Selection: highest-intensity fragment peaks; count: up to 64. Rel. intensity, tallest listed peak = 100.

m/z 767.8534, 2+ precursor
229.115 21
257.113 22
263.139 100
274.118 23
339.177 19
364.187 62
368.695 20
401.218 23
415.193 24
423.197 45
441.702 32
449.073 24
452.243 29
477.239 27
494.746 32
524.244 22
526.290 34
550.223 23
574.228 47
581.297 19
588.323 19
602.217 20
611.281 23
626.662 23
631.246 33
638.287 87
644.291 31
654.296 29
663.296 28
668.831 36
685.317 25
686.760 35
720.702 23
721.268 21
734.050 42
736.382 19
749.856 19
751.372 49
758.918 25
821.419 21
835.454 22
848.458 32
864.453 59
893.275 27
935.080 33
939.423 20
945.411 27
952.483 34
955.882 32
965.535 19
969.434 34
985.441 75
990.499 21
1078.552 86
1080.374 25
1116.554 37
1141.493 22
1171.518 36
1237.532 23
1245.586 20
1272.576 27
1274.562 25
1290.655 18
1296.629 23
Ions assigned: 263.139 -> y2+, 364.187 -> y3+, 229.115 -> b2+, 423.197 -> b4+, 524.244 -> b5+, 611.281 -> b6+, 985.441 -> b9+, 1171.518 -> b10+, 1272.576 -> b11+, 685.317 -> b12++, 401.218 -> internal TLW
Putative peptide: LDGHTSC(cam)TLWTPF
Match confidence: confident, 99%
Elemental formula: C69H99N17O21S
Share of listed intensity explained: 23%
Protein match: TBC1 domain family member 9B (TBC1D9B, Q66K14)
Position in protein: 302-314
Protein's organism: Homo sapiens
Neutral mass: 1533.692 Da
Order not fixed by the main ion series: L1-D2, G3-H4, C7-L9

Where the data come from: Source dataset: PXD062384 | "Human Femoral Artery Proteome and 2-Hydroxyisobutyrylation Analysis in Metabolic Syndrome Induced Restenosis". Source organism: Homo sapiens. Tissue ground in liquid nitrogen, lysed in Triton X-100 buffer with protease inhibitors, acetone precipitated, trypsin digested, reduced and alkylated, desalted on Strata X SPE; Khib peptide enrichment for the modification analysis; timsTOF Pro LC-MS/MS. For digestion, trypsin was used. What were the spectra measured on? timsTOF Pro. Fragments with a clear isotope pattern were recalculated as singly charged ions.